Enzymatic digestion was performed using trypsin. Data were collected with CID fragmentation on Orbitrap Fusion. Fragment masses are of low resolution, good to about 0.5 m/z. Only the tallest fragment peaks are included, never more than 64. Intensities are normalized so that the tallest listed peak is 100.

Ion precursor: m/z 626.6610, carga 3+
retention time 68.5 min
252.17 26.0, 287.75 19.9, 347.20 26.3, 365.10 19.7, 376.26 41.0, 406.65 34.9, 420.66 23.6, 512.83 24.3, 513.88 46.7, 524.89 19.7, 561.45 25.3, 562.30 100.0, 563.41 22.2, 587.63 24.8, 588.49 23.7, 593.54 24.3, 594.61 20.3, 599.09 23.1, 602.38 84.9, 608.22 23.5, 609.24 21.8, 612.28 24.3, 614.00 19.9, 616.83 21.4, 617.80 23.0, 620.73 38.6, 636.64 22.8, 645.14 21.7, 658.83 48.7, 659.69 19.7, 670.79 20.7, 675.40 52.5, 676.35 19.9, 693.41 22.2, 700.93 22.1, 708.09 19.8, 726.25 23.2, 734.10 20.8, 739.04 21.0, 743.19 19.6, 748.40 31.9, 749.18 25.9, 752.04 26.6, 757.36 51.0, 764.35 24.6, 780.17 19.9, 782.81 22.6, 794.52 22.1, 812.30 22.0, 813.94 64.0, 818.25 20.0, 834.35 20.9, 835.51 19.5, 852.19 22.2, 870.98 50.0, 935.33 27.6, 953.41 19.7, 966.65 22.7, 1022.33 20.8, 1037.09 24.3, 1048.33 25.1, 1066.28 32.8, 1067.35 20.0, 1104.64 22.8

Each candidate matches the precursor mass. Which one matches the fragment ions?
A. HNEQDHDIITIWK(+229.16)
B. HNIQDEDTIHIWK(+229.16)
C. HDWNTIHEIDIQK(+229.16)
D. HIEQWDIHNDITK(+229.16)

Select B (HNIQDEDTIHIWK(+229.16)).

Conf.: 99%
Ion assignments:
| m/z | ion |
|---|---|
| 376.26 | y1 |
| 562.30 | y2 |
| 675.40 | y3 |
| 406.65 | y4^2+ |
| 513.88 | y6^2+ |
| 693.41 | y9^2+ |
| 757.36 | y10^2+ |
| 813.94 | y11^2+ |
| 870.98 | y12^2+ |
| 252.17 | b2 |
| 365.10 | b3 |
| 608.22 | b5 |
| 953.41 | b8 |
| 602.38 | b10^2+ |
| 658.83 | b11^2+ |
| 752.04 | b12^2+ |
| 347.20 | b3-H2O |
| 834.35 | b7-H2O |
| 935.33 | b8-H2O |
| 524.89 | b9-H2O^2+ |
| 620.73 | precursor-H2O^3+ |
| 563.41 | y2 iso1 |
| 676.35 | y3 iso1 |